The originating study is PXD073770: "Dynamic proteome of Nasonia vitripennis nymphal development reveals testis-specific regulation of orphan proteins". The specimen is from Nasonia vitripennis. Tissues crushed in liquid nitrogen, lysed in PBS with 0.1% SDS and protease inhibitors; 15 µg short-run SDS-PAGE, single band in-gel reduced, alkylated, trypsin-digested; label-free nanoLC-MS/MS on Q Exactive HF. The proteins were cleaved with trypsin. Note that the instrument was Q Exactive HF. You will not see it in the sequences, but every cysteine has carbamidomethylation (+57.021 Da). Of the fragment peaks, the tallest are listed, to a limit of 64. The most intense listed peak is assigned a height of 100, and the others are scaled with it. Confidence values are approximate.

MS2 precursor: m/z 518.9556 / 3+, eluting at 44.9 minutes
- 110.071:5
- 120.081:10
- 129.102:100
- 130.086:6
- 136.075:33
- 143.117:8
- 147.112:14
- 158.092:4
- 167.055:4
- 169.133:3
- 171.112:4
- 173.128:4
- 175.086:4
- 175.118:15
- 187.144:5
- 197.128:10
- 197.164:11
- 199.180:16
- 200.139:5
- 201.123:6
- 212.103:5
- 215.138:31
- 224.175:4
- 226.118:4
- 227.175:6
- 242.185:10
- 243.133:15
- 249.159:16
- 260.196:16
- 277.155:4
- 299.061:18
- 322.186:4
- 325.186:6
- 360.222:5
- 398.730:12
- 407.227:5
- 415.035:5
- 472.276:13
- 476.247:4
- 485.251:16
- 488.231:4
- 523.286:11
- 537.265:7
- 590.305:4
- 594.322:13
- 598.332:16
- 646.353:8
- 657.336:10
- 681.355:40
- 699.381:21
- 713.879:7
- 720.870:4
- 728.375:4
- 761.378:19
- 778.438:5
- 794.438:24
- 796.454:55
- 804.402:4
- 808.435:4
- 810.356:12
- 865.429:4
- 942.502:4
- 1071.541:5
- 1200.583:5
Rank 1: KLLEEDKTLYFR
Estimated confidence: almost certain
Other possibilities: none
Mass error: -0.2 ppm | Explained intensity: 23% | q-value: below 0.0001 | Protein's organism: Nasonia vitripennis | Measured neutral mass: 1553.845 Da
Annotation: 120.08 immonium F; 136.08 immonium Y; 158.09 y1-NH3; 169.13 b3-H2O^2; 175.12 y1; 224.18 b2-H2O; 242.19 b2; 322.19 y2; 485.25 y3; 598.33 y4; 657.34 y10^2; 699.38 y5; 713.88 y11^2; 728.38 b6; 942.50 y7; 1071.54 y8; 1200.58 y9